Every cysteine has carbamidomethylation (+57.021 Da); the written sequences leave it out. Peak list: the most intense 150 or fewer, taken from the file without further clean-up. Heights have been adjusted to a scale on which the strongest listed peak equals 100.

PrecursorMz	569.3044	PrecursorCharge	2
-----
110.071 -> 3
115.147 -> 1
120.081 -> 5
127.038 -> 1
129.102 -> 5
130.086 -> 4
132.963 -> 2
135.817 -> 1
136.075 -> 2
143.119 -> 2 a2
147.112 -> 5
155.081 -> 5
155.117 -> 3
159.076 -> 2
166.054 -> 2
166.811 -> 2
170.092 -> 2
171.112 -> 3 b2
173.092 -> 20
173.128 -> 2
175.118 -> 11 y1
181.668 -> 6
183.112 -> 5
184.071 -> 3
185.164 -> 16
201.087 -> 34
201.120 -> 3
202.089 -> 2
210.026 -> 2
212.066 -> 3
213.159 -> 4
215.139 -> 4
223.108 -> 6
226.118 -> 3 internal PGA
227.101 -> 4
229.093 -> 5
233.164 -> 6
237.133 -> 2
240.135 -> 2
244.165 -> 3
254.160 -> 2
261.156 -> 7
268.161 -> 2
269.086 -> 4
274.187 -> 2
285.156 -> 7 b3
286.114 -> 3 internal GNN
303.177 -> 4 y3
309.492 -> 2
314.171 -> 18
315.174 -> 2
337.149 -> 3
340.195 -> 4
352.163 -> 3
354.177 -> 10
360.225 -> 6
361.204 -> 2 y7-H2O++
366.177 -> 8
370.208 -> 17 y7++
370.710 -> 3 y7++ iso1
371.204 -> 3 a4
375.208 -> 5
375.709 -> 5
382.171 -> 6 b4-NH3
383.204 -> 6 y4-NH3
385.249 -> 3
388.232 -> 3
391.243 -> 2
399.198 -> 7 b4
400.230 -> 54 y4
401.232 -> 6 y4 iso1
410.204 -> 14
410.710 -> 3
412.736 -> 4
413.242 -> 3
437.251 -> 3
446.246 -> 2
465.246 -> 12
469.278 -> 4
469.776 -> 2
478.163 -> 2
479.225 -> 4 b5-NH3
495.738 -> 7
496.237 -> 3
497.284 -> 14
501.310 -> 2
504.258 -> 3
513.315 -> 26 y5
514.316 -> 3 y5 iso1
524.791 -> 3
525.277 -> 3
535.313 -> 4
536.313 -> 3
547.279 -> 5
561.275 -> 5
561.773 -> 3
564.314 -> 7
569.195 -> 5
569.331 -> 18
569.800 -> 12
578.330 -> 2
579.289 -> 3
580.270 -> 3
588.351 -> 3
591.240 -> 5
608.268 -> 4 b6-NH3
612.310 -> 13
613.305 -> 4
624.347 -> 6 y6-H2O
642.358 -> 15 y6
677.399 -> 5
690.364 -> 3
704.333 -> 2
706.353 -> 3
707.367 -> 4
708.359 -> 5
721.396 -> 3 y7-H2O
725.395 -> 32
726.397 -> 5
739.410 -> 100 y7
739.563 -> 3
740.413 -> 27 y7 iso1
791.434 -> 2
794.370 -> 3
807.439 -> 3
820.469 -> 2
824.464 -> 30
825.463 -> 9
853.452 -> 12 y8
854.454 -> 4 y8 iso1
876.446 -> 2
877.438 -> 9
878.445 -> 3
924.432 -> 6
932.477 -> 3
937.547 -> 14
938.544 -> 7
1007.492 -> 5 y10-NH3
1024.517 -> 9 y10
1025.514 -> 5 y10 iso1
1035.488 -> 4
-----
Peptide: LGNNPELPGAR
P(correct): 0.99
PTMs: none | Precursor mass error: +0.4 ppm | From protein: Uncharacterized protein (Rv0184, O07428) | Organism: Mycobacterium tuberculosis | Measured neutral mass: 1136.594 Da
Further peaks fit a co-eluting peptide: AEIVLDHVNK/2 at m/z 569.32, with 147.112 = y1; 201.087 = b2; 261.156 = y2; 314.171 = b3; 360.225 = y3; 413.242 = b4; 497.284 = y4; 612.310 = y5; 725.395 = y6; 824.464 = y7; 937.547 = y8

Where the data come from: The sample was obtained from Mycobacterium tuberculosis H37Rv. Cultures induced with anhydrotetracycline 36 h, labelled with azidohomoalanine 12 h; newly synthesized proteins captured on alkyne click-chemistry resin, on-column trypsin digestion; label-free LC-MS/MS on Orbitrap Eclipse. Proteolysis: trypsin. Instrument | Orbitrap Eclipse.